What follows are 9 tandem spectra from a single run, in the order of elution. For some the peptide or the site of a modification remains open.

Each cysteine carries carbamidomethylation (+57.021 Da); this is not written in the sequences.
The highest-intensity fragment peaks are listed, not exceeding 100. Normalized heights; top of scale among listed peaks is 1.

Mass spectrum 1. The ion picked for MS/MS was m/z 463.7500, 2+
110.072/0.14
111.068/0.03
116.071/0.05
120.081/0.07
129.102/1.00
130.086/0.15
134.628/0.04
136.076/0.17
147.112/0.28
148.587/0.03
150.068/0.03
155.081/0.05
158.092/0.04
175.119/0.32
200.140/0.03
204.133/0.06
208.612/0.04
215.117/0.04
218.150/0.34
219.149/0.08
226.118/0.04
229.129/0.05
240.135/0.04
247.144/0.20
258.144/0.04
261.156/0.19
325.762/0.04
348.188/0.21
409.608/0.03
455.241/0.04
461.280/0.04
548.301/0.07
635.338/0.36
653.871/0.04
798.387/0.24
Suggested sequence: KYSSLSGGK
How sure: near certain
Other candidates: none close
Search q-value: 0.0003
Stretches of unproven order: none
Explained peaks:
129.102,y1-H2O
635.338,y7
147.112,y1
798.387,y8
348.188,y4
261.156,y3
136.076,Y immonium
130.086,y1-NH3
548.301,y6
204.133,y2
258.144,int LSG
240.135,int LSG-H2O
461.280,y5
455.241,precursor-NH3++

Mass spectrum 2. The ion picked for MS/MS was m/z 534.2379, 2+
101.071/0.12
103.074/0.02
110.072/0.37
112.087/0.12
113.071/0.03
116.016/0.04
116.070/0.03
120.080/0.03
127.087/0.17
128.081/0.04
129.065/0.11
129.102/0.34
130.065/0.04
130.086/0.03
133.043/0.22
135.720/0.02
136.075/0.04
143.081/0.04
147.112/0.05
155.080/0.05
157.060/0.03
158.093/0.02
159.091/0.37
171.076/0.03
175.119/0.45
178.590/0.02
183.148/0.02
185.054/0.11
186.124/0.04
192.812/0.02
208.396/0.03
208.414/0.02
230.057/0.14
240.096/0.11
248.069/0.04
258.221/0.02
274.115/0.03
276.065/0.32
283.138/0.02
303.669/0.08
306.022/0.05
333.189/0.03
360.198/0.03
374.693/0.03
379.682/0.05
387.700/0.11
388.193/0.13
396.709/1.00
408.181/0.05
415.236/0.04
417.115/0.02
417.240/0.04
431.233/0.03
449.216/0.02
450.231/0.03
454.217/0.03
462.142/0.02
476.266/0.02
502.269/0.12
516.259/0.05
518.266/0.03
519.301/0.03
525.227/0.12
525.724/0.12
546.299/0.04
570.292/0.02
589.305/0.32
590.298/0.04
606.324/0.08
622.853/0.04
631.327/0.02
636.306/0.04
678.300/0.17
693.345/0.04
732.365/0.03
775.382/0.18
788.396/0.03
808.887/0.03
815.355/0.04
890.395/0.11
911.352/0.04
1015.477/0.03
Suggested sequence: CDWSSTRR
How sure: very likely
Other candidates: none close
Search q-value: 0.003
Stretches of unproven order: S5-R7
Explained peaks:
396.709,y6++
175.119,y1
159.091,W immonium
589.305,y5-NH3
276.065,b2
133.043,a1
775.382,y6-NH3
388.193,y6-NH3++
525.724,precursor-NH3++
502.269,y4-NH3
525.227,precursor-H2O++
112.087,R-NH3 immonium
387.700,y6-H2O++
606.324,y5
303.669,y5++
415.236,y3-NH3
248.069,a2
454.217,y7++
519.301,y4
462.142,b3
158.093,y1-NH3

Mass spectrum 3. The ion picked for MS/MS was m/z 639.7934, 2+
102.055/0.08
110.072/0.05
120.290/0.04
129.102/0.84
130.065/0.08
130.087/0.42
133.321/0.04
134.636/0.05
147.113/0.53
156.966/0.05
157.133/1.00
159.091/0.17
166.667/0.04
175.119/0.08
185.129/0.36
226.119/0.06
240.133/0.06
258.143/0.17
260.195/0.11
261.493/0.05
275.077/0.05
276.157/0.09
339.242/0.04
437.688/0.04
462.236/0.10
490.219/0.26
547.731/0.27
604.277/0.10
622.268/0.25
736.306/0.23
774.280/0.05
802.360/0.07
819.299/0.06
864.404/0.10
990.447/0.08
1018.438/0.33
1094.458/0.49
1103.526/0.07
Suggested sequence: ALDDKNCWEK
How sure: near certain
Other candidates: none close
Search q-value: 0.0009
Stretches of unproven order: none
Explained peaks:
157.133,a2
129.102,y1-H2O
147.113,y1
1094.458,y8
130.087,y1-NH3
185.129,b2
547.731,y8++
490.219,y7++
622.268,y4
736.306,y5
258.143,y2-H2O
159.091,W immonium
462.236,y3
864.404,y6
604.277,y9++
276.157,y2
102.055,E immonium

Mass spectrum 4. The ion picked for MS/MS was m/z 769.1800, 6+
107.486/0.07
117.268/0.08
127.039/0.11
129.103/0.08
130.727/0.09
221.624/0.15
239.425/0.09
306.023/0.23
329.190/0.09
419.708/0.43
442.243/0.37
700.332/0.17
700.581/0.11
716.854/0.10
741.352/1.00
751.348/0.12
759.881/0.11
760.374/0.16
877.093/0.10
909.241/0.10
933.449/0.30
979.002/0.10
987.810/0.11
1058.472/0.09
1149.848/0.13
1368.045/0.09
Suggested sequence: not identified

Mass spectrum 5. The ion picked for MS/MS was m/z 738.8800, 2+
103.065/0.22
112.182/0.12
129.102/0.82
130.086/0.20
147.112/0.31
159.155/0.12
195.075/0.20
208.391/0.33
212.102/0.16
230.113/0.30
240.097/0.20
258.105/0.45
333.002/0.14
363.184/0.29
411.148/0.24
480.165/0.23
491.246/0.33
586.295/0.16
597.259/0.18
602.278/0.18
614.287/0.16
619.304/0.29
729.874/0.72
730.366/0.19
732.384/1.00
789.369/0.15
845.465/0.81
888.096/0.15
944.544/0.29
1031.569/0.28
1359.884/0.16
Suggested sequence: QESTSVLLQQSEK
How sure: near certain
Other candidates: none close
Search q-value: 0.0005
Stretches of unproven order: Q1-E2, S3-T4, S11-E12
Explained peaks:
732.384,y6
129.102,y1-H2O
845.465,y7
729.874,precursor-H2O++
258.105,b2
491.246,y4
147.112,y1
230.113,a2
363.184,y3
619.304,y5
944.544,y8
1031.569,y9
130.086,y1-NH3
240.097,b2-H2O
730.366,precursor-NH3++
602.278,y5-NH3
614.287,b6-H2O

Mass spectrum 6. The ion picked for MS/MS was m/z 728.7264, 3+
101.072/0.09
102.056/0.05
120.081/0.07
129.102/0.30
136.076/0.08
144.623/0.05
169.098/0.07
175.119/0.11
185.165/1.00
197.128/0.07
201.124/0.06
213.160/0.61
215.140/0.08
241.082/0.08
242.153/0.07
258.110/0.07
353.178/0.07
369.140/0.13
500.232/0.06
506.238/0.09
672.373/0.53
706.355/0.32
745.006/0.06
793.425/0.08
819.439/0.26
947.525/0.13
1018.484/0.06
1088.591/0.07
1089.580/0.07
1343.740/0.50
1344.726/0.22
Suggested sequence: VIEEQLEPAVEKISIMAER
How sure: very likely
Other candidates: none close
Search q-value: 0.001
Stretches of unproven order: V1-I2, E3-Q5, L6-E7, P8-E11, S14-I15, M16-E18
Explained peaks:
185.165,a2
213.160,b2
672.373,y12++
1343.740,y12
706.355,y6
819.439,y7
947.525,y8
175.119,y1
101.072,Q immonium
506.238,y4
793.425,y14++
258.110,int EQ
169.098,int PA
500.232,int IEEQ
201.124,int IS
102.056,E immonium

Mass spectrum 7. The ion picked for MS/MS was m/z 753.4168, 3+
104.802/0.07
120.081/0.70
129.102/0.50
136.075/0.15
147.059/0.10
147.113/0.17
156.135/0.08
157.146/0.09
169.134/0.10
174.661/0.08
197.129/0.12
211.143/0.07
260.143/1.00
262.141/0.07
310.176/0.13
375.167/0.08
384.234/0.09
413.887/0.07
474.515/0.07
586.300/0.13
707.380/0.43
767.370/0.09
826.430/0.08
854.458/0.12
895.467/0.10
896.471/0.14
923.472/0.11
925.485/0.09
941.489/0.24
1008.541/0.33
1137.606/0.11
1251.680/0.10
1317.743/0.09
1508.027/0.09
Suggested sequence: NRLPPEFSPVIIKEWAAYK
How sure: near certain
Other candidates: none close
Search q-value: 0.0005
Stretches of unproven order: N1-L3, P4-E6, P9-V10, E14-A17
Explained peaks:
120.081,F immonium
129.102,y1-H2O
707.380,b6
1008.541,y8
941.489,b8
147.113,y1
136.075,Y immonium
310.176,y2
854.458,b7
197.129,int PV
1137.606,b10
923.472,b8-H2O
895.467,y7
169.134,int PV-CO
767.370,y6
1317.743,y11
384.234,b3
211.143,int LP

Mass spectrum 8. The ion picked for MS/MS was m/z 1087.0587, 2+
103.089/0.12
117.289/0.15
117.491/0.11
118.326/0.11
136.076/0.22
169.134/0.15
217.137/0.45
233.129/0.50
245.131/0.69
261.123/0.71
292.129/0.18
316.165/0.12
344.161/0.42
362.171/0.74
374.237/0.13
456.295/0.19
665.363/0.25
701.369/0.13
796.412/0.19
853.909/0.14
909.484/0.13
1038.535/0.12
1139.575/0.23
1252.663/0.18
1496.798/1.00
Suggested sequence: LMAPYTPFLTELMYQNLK
How sure: near certain
Other candidates: none close
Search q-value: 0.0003
Stretches of unproven order: L1-M2, P4-T6, P7-F8, Y14-Q15, N16-K18
Explained peaks:
1496.798,y12
362.171,int PYT
261.123,int PY
245.131,b2
233.129,int PY-CO
217.137,a2
344.161,int PYT-H2O
665.363,y5
1139.575,y9
136.076,Y immonium
796.412,y6
292.129,int YQ
1252.663,y10
374.237,y3
909.484,y7
1038.535,y8
316.165,b3

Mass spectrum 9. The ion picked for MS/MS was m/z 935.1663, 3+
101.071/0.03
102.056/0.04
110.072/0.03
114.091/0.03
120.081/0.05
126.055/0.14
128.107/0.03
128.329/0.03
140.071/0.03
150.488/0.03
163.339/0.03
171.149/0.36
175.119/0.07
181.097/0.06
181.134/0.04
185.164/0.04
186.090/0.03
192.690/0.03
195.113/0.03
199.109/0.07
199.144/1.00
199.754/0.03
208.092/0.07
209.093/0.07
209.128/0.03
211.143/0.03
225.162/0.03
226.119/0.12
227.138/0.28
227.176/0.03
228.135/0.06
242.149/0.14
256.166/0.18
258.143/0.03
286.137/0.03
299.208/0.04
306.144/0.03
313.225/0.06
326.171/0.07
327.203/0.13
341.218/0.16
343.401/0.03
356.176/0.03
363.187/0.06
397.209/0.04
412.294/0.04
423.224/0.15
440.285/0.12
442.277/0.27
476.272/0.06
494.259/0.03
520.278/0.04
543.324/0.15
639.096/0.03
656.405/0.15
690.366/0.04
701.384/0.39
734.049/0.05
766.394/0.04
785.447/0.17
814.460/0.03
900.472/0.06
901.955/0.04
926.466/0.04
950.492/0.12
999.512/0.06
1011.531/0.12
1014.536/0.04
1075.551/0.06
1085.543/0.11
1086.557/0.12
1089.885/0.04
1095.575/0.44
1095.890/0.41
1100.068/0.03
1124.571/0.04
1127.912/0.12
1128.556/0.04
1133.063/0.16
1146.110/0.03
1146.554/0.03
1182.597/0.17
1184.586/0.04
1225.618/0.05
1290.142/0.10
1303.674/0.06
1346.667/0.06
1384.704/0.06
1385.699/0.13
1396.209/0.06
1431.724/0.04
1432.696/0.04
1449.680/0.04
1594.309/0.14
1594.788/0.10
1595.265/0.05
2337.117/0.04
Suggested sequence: VVGALVDQGIFEELTRDFLPQLSEK
How sure: near certain
Other candidates: none close
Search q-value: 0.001
Stretches of unproven order: G9-I10, F11-F18, P20-Q21, S23-K25
Explained peaks:
199.144,b2
701.384,y6
171.149,a2
256.166,b3
1182.597,y20++
341.218,int VGAL
1133.063,y19++
242.149,int GAL
327.203,b4
1011.531,y17++
440.285,b5
363.187,y3
476.272,y4
228.135,int VGA
1075.551,y18++
120.081,F immonium
181.134,b2-H2O
299.208,a4
412.294,a5
1124.571,y19-NH3++
926.466,y15++
102.056,E immonium
814.460,y7
258.143,y2-H2O
101.071,Q immonium

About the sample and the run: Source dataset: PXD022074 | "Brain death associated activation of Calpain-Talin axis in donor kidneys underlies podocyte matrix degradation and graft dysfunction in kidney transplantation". The sample derives from Homo sapiens. Proteolysis was carried out with trypsin. For these measurements the instrument was Q Exactive HF.